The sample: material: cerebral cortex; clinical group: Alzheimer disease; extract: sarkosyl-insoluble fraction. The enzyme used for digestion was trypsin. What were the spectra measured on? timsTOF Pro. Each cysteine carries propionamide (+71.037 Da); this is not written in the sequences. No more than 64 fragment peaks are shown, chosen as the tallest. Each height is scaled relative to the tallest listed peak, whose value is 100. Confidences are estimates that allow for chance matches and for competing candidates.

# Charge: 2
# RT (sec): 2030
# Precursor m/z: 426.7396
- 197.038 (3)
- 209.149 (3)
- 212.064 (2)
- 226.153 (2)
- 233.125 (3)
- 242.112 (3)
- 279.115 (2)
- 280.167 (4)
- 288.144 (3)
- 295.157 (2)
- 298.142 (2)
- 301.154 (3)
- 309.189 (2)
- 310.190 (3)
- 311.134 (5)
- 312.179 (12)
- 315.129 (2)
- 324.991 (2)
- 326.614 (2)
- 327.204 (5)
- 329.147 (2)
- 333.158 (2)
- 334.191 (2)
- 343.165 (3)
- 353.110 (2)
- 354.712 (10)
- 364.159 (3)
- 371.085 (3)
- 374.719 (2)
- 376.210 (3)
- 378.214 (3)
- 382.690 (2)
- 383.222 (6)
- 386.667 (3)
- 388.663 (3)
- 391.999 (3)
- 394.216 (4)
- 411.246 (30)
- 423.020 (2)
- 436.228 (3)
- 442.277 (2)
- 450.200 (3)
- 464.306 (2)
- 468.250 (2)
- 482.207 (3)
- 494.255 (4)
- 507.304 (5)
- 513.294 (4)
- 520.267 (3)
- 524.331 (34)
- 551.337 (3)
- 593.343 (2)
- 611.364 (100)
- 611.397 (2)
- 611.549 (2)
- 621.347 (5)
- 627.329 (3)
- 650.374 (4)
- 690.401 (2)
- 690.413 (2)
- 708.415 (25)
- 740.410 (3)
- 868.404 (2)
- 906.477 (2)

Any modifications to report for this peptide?
No, nothing to report.

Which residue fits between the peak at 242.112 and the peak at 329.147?
Observed difference: 87.035. Matching residue: serine (S). Residue mass: 87.032.

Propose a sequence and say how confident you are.
SGPSIVHR, 0.99

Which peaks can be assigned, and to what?
b3 = 242.112, b4-H2O = 311.134, y2 = 312.179, b4 = 329.147, y6 2+ = 354.712, y7 2+ = 383.222, y3-NH3 = 394.216, y3 = 411.246, y4-NH3 = 507.304, y4 = 524.331, y5 = 611.364, y6-H2O = 690.401, y6 = 708.415

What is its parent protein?
Actin, cytoplasmic 2 (ACTG1, P63261), residues 365 to 372 (shared; other genes: 6).

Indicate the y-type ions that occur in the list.
y2, y3, y4, y5, y6 and y7.